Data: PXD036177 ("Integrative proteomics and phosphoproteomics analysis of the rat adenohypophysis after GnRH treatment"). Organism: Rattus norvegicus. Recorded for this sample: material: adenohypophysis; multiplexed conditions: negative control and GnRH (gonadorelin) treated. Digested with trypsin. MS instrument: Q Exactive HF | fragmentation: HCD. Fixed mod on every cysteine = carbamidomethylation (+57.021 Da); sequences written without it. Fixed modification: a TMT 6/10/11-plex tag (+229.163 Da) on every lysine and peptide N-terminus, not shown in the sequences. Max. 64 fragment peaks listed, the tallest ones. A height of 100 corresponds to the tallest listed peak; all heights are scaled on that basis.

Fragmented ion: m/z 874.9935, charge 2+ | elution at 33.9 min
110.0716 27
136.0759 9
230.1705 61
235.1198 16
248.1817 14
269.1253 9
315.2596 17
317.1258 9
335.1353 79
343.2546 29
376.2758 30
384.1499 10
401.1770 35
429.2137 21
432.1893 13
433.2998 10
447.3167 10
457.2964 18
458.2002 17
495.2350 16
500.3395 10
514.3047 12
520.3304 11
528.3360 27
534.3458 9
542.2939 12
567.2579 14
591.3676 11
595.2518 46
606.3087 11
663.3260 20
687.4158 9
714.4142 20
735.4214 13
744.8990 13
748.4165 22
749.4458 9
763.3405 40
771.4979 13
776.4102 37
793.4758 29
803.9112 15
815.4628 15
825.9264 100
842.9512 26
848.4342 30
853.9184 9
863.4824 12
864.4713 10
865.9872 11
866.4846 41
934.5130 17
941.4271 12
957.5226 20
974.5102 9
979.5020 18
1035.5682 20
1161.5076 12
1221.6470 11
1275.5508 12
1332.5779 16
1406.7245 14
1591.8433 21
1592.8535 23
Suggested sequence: INAWTAQSNSAK, probability 99%
Monoisotopic mass: 1747.9623 Da
Explained intensity: 32%
From protein: Lactadherin (Mfge8, P70490)
Neutral mass: 1747.972 Da
Order taken from the database: S8-N9
Ions assigned:
110.0716 27 ?
136.0759 9 ?
230.1705 61 tag ion
235.1198 16 ?
248.1817 14 ?
269.1253 9 ?
315.2596 17 a1+
317.1258 9 ?
335.1353 79 ?
343.2546 29 b1+
376.2758 30 y1+
384.1499 10 ?
401.1770 35 internal-AQSN
429.2137 21 ?
432.1893 13 ?
433.2998 10 ?
447.3167 10 y2+
457.2964 18 b2+
458.2002 17 ?
495.2350 16 ?
500.3395 10 a3+
514.3047 12 ?
520.3304 11 ?
528.3360 27 b3+
534.3458 9 y3+
542.2939 12 ?
567.2579 14 ?
591.3676 11 ?
595.2518 46 ?
606.3087 11 ?
663.3260 20 ?
687.4158 9 ?
714.4142 20 b4+
735.4214 13 y5+
744.8990 13 ?
748.4165 22 ?
749.4458 9 ?
763.3405 40 ?
771.4979 13 ?
776.4102 37 ?
793.4758 29 ?
803.9112 15 ?
815.4628 15 b5+
825.9264 100 ?
842.9512 26 ?
848.4342 30 ?
853.9184 9 ?
863.4824 12 y6+
864.4713 10 ?
865.9872 11 p-H2O++
866.4846 41 p-NH3++
934.5130 17 y7+
941.4271 12 ?
957.5226 20 ?
974.5102 9 ?
979.5020 18 ?
1035.5682 20 y8+
1161.5076 12 ?
1221.6470 11 y9+
1275.5508 12 ?
1332.5779 16 ?
1406.7245 14 y11+
1591.8433 21 ?
1592.8535 23 ?